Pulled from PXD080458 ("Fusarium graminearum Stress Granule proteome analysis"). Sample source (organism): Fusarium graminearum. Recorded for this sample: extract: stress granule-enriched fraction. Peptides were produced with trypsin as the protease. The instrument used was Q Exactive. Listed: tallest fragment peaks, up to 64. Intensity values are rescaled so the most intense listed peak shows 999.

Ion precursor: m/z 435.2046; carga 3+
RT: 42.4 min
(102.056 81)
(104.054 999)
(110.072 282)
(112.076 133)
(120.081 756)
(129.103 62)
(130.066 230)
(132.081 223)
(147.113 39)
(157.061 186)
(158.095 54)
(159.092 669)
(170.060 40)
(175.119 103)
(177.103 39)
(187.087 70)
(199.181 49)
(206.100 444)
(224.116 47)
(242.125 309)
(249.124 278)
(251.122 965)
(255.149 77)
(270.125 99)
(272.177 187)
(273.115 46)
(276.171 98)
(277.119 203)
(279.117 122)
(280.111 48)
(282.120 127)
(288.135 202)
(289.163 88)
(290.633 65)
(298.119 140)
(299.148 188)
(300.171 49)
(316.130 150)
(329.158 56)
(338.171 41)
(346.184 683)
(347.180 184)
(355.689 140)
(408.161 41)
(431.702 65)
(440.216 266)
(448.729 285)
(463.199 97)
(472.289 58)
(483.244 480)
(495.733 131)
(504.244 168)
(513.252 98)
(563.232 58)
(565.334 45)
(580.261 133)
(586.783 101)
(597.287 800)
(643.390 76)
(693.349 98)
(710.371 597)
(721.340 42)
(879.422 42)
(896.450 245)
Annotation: 104.05 -> immonium M, 251.12 -> a(2), 597.29 -> y(6), 120.08 -> immonium F, 346.18 -> y(4), 159.09 -> immonium W, 710.37 -> y(7), 483.24 -> y(5), 242.13 -> y(5)^2, 448.73 -> y(8)^2, 110.07 -> immonium H, 249.12 -> int FE-28, 440.22 -> y(8)-17^2, 896.45 -> y(8), 277.12 -> int FE, 288.14 -> int EW-28, 299.15 -> y(6)^2, 272.18 -> int WL-28, 347.18 -> y(7)-17^2, 504.24 -> y(9)-18^2, 316.13 -> int EW, 298.12 -> int EW-18, 355.69 -> y(7)^2, 580.26 -> y(6)-17, 279.12 -> b(2), 175.12 -> y(1), 586.78 -> y(10)^2, 693.35 -> y(7)-17, 513.25 -> y(9)^2, 463.20 -> int FEW, 289.16 -> y(3), 102.06 -> immonium E, 290.63 -> y(6)-17^2, 329.16 -> y(4)-17, 158.10 -> y(1)-17, 300.17 -> int WL, 879.42 -> y(8)-17, 408.16 -> b(3)
Best match: MFEWLNHGGGR
Estimated probability: 0.99
Also possible: none in contention
Modified residues: none | Elemental formula: C58H82N18O15S | Calculated monoisotopic mass: 1302.5928 Da | Bonds covered: 9 of 10 | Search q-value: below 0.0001 | Measured neutral mass: 1302.592 Da | Stretches of unproven order: none